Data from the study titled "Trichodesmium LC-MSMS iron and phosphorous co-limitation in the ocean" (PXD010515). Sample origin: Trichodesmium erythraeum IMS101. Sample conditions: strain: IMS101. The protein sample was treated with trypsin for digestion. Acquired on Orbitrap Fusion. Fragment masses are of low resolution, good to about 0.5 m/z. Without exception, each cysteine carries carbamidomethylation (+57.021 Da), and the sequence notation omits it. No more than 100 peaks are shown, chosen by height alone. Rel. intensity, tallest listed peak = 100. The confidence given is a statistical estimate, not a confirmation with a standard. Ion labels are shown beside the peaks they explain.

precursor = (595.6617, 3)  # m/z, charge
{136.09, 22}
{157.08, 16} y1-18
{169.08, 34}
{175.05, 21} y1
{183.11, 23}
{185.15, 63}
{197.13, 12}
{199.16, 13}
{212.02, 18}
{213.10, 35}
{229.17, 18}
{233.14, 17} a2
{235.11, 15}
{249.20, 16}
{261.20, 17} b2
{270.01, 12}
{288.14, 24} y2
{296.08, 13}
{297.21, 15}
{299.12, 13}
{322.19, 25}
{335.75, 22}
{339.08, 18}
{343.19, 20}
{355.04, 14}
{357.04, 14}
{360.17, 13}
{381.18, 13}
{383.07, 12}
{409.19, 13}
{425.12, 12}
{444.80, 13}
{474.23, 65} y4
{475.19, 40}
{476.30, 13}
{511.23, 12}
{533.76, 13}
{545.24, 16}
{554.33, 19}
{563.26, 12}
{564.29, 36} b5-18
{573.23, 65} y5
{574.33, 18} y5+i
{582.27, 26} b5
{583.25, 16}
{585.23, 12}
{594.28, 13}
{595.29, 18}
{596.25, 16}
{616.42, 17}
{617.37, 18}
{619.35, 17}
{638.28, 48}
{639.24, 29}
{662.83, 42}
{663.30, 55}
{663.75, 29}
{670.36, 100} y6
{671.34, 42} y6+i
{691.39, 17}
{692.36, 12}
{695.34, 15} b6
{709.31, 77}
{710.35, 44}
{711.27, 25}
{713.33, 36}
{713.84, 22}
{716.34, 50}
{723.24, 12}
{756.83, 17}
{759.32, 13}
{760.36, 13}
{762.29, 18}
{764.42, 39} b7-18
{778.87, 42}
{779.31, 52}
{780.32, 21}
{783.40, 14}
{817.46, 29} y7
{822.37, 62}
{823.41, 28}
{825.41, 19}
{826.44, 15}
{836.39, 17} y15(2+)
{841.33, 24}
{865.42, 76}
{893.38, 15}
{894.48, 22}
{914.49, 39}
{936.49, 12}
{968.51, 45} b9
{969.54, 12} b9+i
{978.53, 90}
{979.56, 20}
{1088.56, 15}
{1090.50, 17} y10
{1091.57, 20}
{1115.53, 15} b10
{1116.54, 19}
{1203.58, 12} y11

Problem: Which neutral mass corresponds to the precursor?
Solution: A neutral mass of 1783.963 Da follows from (m/z − 1.00728) × 3.

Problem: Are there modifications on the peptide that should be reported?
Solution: None.

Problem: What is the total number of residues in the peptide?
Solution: 16 amino acid residues.

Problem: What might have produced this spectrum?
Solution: LFLAHISADFPVGELR, probability 0.99

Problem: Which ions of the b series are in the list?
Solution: b2, b5, b6, b9 and b10.

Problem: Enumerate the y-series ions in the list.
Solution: y1, y2, y4, y5, y6, y7, y10, y11 and y15.

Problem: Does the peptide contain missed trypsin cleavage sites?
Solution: Count: 0.